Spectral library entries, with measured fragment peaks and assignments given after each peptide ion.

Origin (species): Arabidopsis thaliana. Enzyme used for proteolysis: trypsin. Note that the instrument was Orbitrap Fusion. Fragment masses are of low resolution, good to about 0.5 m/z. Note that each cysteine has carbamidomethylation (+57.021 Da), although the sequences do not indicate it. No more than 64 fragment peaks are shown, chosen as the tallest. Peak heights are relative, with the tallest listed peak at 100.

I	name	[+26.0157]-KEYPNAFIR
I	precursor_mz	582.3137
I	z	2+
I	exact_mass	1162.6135
#Mass  relative abundance  annotation
574.0  100
880.5  25  y7
717.5  23  y6
574.9  17
155.2  15  b1
881.5  14  y7 M+1
1009.6  13  y8
718.5  12  y6 M+1
284.2  11  b2
720.4  10
175.2  9  y1
1010.5  8  y8 M+1
127.2  8  a1
447.4  7  b3
560.7  7
239.3  6
721.4  5
143.3  5
882.5  5
267.3  5  b2-NH3
430.3  4  b3-NH3
136.1  4  Y immonium
993.5  4
565.3  4
1011.6  4
359.4  4  y6^2
441.0  4  y7^2
266.2  3  b2-H2O
719.4  3
835.4  3
173.3  3
360.7  3
419.3  3  a3
429.3  3  b3-H2O
773.1  3
240.2  3
241.3  2
482.3  2
1035.5  2
820.4  2
994.5  2
989.5  2  b8
836.5  2
906.5  2
991.5  2
620.5  2
621.4  1
1036.6  1
907.5  1
311.3  1
631.4  1
659.3  1
1019.5  1
375.3  1
ID confidence: 0.90